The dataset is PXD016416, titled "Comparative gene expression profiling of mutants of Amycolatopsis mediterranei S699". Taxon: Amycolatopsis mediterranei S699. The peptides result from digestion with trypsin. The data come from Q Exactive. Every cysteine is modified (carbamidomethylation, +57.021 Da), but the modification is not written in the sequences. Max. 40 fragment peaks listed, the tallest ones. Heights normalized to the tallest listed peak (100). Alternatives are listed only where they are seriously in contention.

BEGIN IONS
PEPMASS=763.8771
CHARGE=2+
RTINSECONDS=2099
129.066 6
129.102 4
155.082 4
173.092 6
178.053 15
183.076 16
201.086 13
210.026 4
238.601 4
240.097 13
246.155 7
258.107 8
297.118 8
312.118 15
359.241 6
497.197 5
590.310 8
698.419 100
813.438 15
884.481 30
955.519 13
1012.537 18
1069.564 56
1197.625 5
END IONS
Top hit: EAEQGGAADPELLAR (99%)
Calculated mass: 1525.7372 Da; Precursor mass error: +1.6 ppm; Intensity explained: 90%; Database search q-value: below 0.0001; Protein match: TetR family transcriptional regulator (RAM_14965, A0A9R0NVP2); Residues: 137-151; Species: Amycolatopsis mediterranei
Peak labels:
int. GA: 129.066
a2: 173.092
b2-H2O: 183.076
b2: 201.086
int. EQ-H2O: 240.097
y2: 246.155
int. EQ: 258.107
b3-H2O: 312.118
y3: 359.241
b5-H2O: 497.197
y12-H2O 2+: 590.310
y6: 698.419
y7: 813.438
y8: 884.481
y9: 955.519
y10: 1012.537
y11: 1069.564
y12: 1197.625